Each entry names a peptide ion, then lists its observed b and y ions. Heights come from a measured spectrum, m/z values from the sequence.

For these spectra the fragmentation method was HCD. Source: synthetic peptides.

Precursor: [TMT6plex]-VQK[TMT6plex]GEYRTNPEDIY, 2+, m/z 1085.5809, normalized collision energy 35
329.239 140 b1
457.297 70 b2
636.288 40 y5
660.395 60 b7++
710.919 30 b8++
767.941 140 b9++
814.555 50 b3
816.467 20 b10++
871.577 20 b4
880.988 120 b11++
921.465 60 y13++
938.502 999 b12++
995.044 70 b13++
1000.619 100 b5
1163.682 10 b6
1170.543 90 y9
1356.607 30 y11

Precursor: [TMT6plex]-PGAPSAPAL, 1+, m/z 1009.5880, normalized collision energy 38
300.192 270 y3
371.229 60 y4
384.244 699 b2
455.282 999 b3
552.334 50 b4
555.314 50 y6
639.366 599 b5
710.403 260 b6
878.493 40 b8

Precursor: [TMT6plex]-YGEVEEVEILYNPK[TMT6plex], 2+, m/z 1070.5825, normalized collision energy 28
376.276 70 y1
393.234 140 b1
473.328 999 y2
579.298 180 b3
587.371 320 y3
678.366 150 b4
750.435 210 y4
807.409 160 b5
863.519 210 y5
936.451 160 b6
976.603 130 y6
1035.520 200 b7
1105.646 190 y7
1164.562 190 b8
1204.714 70 y8
1277.646 310 b9
1333.756 60 y9
1390.730 250 b10
1462.799 70 y10
1553.794 180 b11
1667.837 160 b12

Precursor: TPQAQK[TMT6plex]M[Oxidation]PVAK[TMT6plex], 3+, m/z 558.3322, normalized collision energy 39
199.108 120 b2
322.221 80 y4++
327.166 90 b3
376.276 260 y1
398.203 100 b4
442.264 250 b6++
447.313 699 y2
515.781 70 b7++
546.381 170 y3
574.367 220 y6++
638.397 170 y7++
643.434 999 y4
673.915 290 y8++
737.944 110 y9++
790.469 70 y5